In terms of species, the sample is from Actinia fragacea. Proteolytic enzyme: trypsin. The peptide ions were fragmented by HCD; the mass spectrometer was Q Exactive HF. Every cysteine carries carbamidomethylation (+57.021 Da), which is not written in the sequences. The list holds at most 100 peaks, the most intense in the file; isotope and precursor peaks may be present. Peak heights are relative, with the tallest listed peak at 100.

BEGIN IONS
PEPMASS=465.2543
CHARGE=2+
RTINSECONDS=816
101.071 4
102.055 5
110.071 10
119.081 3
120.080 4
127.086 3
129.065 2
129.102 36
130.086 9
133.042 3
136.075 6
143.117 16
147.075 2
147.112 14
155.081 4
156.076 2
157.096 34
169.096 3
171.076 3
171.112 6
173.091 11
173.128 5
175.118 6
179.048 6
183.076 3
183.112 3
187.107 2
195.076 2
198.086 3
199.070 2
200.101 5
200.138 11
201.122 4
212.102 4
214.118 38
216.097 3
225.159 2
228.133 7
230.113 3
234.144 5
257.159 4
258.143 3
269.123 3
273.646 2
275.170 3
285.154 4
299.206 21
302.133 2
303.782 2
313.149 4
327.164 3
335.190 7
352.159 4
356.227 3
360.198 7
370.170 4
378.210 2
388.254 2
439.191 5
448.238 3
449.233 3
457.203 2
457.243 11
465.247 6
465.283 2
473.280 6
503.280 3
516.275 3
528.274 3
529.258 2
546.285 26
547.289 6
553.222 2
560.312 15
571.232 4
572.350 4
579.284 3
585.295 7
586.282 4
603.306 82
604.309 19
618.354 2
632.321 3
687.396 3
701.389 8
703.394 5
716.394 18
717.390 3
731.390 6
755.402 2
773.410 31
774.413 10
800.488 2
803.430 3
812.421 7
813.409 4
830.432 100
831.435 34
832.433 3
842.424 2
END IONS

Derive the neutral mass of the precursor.
M = (m/z − 1.00728) × 2 = 928.494 Da.

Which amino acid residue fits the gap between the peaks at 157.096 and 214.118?
The residue mass of glycine (G) is 57.021, which matches the gap of 57.022.

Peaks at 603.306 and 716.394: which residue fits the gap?
The match is leucine or isoleucine (L/I): gap 113.088, residue mass 113.084.

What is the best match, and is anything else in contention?
VGGLGPNTSK
Estimated probability: 99%

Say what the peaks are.
127.09 -> int(GP-CO), 129.10 -> a2, 130.09 -> y1-NH3, 143.12 -> int(GL-CO), 147.11 -> y1, 155.08 -> int(GP), 157.10 -> b2, 171.11 -> int(GL), 198.09 -> int(NT-H2O), 212.10 -> int(PN), 214.12 -> b3, 216.10 -> int(NT), 228.13 -> int(GGL), 234.14 -> y2, 269.12 -> int(GPN), 273.65 -> y5++, 285.15 -> int(GGLG), 313.15 -> int(PNT), 335.19 -> y3, 370.17 -> int(GPNT), 449.23 -> y4, 528.27 -> y5-H2O, 529.26 -> y5-NH3, 546.29 -> y5, 547.29 -> y5 M+1, 585.30 -> y6-H2O, 586.28 -> y6-NH3, 603.31 -> y6, 604.31 -> y6 M+1, 716.39 -> y7, 755.40 -> y8-H2O, 773.41 -> y8, 774.41 -> y8 M+1, 812.42 -> y9-H2O, 813.41 -> y9-NH3, 830.43 -> y9, 831.44 -> y9 M+1, 832.43 -> y9 M+2